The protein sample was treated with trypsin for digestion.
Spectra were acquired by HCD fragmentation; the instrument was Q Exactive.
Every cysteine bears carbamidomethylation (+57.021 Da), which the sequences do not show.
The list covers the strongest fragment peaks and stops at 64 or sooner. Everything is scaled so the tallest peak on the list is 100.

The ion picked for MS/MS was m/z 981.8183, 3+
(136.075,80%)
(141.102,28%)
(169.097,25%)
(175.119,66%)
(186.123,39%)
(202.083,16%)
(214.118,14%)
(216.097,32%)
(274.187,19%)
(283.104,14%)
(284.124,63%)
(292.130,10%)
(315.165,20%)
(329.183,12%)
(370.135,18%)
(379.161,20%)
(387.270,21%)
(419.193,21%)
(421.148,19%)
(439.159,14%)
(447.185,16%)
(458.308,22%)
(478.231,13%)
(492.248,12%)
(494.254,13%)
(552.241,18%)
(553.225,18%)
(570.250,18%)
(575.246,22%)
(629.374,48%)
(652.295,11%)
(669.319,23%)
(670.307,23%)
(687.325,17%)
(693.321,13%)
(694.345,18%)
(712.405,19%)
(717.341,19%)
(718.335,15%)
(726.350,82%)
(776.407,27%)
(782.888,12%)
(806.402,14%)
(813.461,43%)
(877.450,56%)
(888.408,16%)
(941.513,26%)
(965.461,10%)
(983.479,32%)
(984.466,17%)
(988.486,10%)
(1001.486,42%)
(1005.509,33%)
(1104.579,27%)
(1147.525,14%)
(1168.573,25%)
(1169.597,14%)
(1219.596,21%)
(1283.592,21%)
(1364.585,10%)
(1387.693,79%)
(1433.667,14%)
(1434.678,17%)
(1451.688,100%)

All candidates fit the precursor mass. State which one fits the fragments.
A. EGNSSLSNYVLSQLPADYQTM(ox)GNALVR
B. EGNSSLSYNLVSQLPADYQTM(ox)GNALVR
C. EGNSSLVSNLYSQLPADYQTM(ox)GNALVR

Choice C, EGNSSLVSNLYSQLPADYQTM(ox)GNALVR. Matched fragment ions of the b and y series: 13 for A, 13 for B and 16 for C.

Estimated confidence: 0.90
Annotated peaks: 136.075 = immonium Y, 141.102 = PA-CO internal, 169.097 = PA internal, 175.119 = y1, 202.083 = NS internal, 216.097 = SQ internal, 274.187 = y2, 283.104 = b3-H2O, 284.124 = PAD internal, 292.130 = YQ internal, 315.165 = SNL internal, 329.183 = SQL internal, 370.135 = b4-H2O, 379.161 = YSQ internal, 387.270 = y3, 447.185 = PADY internal, 458.308 = y4, 478.231 = SNLY internal, 494.254 = y9-H2O++, 570.250 = b6-H2O, 575.246 = PADYQ internal, 629.374 = y6, 669.319 = b7-H2O, 670.307 = b7-NH3, 687.325 = b7, 694.345 = y13-CH4SO++, 712.405 = y7-CH4SO, 717.341 = y13-H2O++, 726.350 = y13++, 776.407 = y7, 782.888 = y14++, 877.450 = y8, 888.408 = b9, 941.513 = y9-CH4SO, 983.479 = b10-H2O, 984.466 = b10-NH3, 988.486 = y9-NH3, 1001.486 = b10, 1005.509 = y9, 1104.579 = y10-CH4SO, 1147.525 = b11-NH3, 1168.573 = y10, 1219.596 = y11-CH4SO, 1283.592 = y11, 1387.693 = y13-CH4SO, 1433.667 = y13-H2O, 1434.678 = y13-NH3, 1451.688 = y13